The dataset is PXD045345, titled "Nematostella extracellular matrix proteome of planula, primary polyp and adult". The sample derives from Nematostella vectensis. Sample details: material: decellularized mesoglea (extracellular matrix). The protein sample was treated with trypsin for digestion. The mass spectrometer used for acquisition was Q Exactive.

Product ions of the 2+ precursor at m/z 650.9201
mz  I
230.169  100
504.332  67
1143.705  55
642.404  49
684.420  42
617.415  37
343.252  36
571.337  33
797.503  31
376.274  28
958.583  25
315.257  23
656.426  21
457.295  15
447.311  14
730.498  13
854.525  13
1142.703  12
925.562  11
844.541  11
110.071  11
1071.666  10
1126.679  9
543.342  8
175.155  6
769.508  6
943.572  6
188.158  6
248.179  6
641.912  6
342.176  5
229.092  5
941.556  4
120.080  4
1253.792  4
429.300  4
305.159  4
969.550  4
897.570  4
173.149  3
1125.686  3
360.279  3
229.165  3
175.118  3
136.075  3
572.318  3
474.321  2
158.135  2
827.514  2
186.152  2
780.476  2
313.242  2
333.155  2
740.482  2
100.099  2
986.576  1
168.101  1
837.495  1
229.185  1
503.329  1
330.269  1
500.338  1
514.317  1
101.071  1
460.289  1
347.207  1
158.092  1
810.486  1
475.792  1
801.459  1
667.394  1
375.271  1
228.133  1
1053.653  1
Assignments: 376.274 y1 +K[TMT6plex], 447.311 y2 +A, 504.332 y3 +G, 617.415 y4 +I, 730.498 y5 +L, 844.541 y6 +N, 958.583 y7 +N, 343.252 b1 +[TMT6plex]-L, 457.295 b2 +N, 571.337 b3 +N, 684.420 b4 +L, 797.503 b5 +I, 854.525 b6 +G, 925.562 b7 +A, 827.514 y6-17, 941.556 y7-17, 667.394 b4-17, 780.476 b5-17, 837.495 b6-17, 315.257 a1, 429.300 a2, 543.342 a3, 656.426 a4, 769.508 a5, 897.570 a7, 641.912 precursor-18^2+, 642.404 precursor-17^2+, 228.133 int(NL), 229.092 int(NN), 342.176 int(NNL), 230.169 cleaved tag
What it could be:
- [TMT6plex]-LNNLIGAK[TMT6plex]	99%
Molecular formula: C53[13C]8H107N13[15N]2O15; Calculated mass: 1299.8280 Da; Bonds covered: 7 of 7; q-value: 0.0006; Species: Nematostella vectensis; Observed mass: 1299.826 Da